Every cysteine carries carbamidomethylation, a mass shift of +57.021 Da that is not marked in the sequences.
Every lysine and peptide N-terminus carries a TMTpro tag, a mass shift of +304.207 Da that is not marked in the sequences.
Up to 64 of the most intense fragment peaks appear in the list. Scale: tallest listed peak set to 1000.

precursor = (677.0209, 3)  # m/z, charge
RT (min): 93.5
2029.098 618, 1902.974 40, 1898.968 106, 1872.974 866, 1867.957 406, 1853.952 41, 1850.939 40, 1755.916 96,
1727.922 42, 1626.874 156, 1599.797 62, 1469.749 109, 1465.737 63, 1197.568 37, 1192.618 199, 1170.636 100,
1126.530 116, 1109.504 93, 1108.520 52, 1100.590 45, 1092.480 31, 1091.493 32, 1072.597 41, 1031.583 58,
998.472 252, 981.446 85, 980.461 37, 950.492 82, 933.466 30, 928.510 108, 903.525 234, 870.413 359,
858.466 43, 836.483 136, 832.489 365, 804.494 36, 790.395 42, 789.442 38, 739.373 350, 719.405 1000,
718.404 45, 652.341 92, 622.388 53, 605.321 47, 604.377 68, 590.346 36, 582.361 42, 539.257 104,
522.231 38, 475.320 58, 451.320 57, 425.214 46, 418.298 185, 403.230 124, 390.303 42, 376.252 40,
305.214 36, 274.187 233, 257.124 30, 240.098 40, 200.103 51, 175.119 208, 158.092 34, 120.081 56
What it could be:
  IWDLAQQMSLNSYR (very strong)
Modified residues: only the fixed ones
Calculated mass: 2028.0423 Da
Mass error: -0.7 ppm
Explained intensity: 48%
Cleavages seen: 12 of 13
Source protein: Methylosome protein WDR77 (Wdr77, Q4QR85)
Matched peaks: 158.092 y1-NH3, 175.119 y1, 200.103 int. AQ, 257.124 int. QQ, 305.214 tag ion, 390.303 a1, 418.298 b1, 425.214 y3, 522.231 y4-NH3, 539.257 y4, 604.377 b2, 652.341 y5, 719.405 b3, 739.373 y6, 804.494 a4, 832.489 b4, 870.413 y7, 903.525 b5, 980.461 y8-H2O, 981.446 y8-NH3, 998.472 y8, 1031.583 b6, 1108.520 y9-H2O, 1109.504 y9-NH3, 1126.530 y9, 1197.568 y10

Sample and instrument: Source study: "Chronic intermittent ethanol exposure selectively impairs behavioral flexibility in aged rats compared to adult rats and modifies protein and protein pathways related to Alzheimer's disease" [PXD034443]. The analysed material came from Rattus norvegicus. The sample: material: hippocampus; time: young adult (8 weeks old at start); tmt mix: ethanol gavage and water gavage rats; fraction: 20. For digestion, trypsin was used. Run on Q Exactive HF.